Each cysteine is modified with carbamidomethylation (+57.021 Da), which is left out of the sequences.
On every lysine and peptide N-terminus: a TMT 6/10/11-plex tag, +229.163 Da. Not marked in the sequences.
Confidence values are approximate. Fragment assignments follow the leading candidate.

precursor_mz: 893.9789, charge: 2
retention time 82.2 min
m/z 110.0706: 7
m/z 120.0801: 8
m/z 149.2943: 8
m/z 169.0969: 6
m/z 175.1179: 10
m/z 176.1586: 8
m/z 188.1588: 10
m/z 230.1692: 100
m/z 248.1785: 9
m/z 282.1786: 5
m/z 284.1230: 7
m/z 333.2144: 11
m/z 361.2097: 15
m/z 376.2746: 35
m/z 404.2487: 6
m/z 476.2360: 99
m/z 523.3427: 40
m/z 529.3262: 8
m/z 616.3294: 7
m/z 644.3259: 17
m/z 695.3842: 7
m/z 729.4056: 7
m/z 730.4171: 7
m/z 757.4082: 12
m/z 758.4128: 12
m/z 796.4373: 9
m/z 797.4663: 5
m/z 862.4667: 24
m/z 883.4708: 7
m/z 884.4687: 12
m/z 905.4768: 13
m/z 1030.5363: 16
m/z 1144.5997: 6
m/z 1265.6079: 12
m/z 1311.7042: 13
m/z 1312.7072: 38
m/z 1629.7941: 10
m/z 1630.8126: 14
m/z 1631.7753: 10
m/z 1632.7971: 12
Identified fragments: Imm-F = 120.0801, internal PA = 169.0969, whole tag = 230.1692, internal PAI = 282.1786, internal DPA = 284.1230, a1 = 333.2144, b1 = 361.2097, y1 = 376.2746, b2 = 476.2360, y2 = 523.3427, a4 = 616.3294, b4 = 644.3259, y4 = 695.3842, b5 = 757.4082, y5 = 796.4373, y6 = 883.4708, y7 = 1030.5363, y10 = 1311.7042
Top candidate: MDPAIFSTGDFK, 99%
Modified residues: only the fixed ones; Elemental formula: C76[13C]8H129N15[15N]2O23S; Mass error: +3.1 ppm; Explained intensity: 63%; Cleavages seen: 9 of 11; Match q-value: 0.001; Taxon: Mus musculus

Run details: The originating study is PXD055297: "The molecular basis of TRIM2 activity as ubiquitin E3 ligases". Species listed for the study: Homo sapiens and Mus musculus. The sample: method: TMT isobaric labelling, high pH reversed-phase fractionation, nanoLC-MS/MS DDA; fraction: fraction 3. Cleavage enzyme: trypsin. Fragmented using HCD.